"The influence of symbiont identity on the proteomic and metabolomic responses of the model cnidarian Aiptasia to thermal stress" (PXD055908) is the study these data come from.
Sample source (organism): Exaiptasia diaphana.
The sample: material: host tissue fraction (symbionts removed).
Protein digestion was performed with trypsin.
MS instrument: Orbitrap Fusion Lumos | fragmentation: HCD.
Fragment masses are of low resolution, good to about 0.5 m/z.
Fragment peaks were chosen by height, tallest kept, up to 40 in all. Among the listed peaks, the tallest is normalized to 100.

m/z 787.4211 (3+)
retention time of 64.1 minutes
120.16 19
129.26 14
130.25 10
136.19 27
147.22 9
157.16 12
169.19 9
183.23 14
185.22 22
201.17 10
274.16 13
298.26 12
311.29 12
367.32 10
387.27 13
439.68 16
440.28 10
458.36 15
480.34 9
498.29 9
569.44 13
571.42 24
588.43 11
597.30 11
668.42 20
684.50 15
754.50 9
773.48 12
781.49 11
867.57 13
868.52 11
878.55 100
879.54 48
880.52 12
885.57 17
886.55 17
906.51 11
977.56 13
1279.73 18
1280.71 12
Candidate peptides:
1) AIIC(+57.02)IISNPVNSTVPIASEAYK | secure, 99%
Calculated mass: 2359.2457 Da; Precursor mass error: -1.8 ppm; Cleavages seen: 13 of 21; Source protein: Malate dehydrogenase (A0A913X2K8); Observed mass: 2359.241 Da
Fragment annotation: 147.22 is y1 +K | 597.30 is y5 | 668.42 is y6 +A | 781.49 is y7 +I | 878.55 is y8 +P | 977.56 is y9 +V | 1279.73 is y12 +NST | 185.22 is b2 +AI | 298.26 is b3 +I | 458.36 is b4 +C(+57.02) | 571.42 is b5 +I | 684.50 is b6 +I | 885.57 is b8 +SN | 129.26 is y1-H2O | 440.28 is b4-H2O | 867.57 is b8-H2O | 157.16 is a2 | 136.19 is immonium Y | 879.54 is y8 isotope | 1280.71 is y12 isotope